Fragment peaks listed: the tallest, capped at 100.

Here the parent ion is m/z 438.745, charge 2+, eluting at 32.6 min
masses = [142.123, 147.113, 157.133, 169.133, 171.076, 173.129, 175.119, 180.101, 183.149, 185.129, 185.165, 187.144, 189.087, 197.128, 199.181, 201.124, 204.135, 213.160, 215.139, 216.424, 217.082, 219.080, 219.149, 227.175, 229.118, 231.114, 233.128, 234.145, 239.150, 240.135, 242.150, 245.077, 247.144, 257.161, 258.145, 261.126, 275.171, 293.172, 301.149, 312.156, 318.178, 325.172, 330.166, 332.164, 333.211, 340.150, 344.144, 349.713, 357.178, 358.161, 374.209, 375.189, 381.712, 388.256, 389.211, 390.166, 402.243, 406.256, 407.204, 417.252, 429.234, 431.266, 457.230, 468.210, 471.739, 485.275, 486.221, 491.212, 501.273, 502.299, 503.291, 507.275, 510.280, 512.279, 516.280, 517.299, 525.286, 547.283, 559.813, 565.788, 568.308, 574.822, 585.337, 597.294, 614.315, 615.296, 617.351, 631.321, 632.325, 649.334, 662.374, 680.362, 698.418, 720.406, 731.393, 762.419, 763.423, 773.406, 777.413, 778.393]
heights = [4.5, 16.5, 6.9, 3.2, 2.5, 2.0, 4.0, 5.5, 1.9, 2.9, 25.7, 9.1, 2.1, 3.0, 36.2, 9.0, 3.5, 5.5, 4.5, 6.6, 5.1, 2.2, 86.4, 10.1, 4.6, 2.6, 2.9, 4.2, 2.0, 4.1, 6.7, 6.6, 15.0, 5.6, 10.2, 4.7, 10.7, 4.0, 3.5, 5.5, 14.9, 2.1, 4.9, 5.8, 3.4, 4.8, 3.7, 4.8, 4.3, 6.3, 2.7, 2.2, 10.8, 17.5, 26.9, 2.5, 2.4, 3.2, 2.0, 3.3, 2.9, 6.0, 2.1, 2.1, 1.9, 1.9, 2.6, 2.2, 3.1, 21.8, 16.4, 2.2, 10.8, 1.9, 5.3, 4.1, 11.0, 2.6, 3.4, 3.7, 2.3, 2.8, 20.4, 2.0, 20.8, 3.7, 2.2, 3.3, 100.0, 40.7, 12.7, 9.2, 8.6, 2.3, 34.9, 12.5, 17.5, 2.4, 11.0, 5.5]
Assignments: 147.113 is y1 | 169.133 is a2 | 197.128 is b2 | 257.161 is y2-18 | 258.145 is y2-17 | 275.171 is y2 | 388.256 is y3 | 389.211 is y6^2 | 517.299 is y4 | 680.362 is y5 | 777.413 is y6
Sequence: VPYELQK (high)
Calculated monoisotopic mass: 875.4753 Da | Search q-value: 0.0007 | From protein: N-myc-interactor (NMI, Q3ZCL3) | Location: 97-103 | Measured neutral mass: 875.475 Da | Residues whose order the peaks leave open: none

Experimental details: The sample analysed here came from Bos taurus. Experimental condition: material: testes parenchyma. Cleavage enzyme: trypsin. Which instrument and fragmentation? Q Exactive and HCD.